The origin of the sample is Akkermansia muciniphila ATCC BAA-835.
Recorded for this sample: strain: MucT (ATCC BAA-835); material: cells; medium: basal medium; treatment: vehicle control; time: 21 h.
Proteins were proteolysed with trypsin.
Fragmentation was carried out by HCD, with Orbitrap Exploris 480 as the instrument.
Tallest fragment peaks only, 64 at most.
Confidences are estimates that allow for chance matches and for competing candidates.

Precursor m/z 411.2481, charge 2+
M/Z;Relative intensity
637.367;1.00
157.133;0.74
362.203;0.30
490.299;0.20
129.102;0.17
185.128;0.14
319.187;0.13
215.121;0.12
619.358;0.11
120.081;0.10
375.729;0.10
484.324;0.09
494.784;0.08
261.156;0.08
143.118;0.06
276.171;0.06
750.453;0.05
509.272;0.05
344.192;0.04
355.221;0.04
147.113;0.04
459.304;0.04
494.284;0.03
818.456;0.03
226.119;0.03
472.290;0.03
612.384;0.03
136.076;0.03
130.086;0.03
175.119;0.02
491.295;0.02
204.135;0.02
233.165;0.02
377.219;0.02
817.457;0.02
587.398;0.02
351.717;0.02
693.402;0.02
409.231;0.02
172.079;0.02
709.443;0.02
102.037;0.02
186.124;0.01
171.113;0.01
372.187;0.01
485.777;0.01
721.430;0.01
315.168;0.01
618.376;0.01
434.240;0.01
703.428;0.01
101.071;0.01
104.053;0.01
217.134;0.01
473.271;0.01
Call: AIFKTGGK (confidence 0.99)
Mods: none | Precursor error: +1.2 ppm | Source protein: Large ribosomal subunit protein bL21 (rplU, B2UNV2) | Protein positions: 4-11 | Precursor neutral mass: 820.482 Da
Identified fragments:
- 120.081: immonium F
- 129.102: y1-H2O
- 130.086: y1-NH3
- 147.113: y1
- 157.133: a2
- 185.128: b2
- 186.124: y2-H2O
- 204.135: y2
- 261.156: y3
- 276.171: internal-FK
- 319.187: y6++
- 344.192: y4-H2O
- 362.203: y4
- 375.729: y7++
- 377.219: internal-FKT
- 434.240: internal-FKTG
- 472.290: y5-H2O
- 473.271: y5-NH3
- 490.299: y5
- 619.358: y6-H2O
- 637.367: y6
- 750.453: y7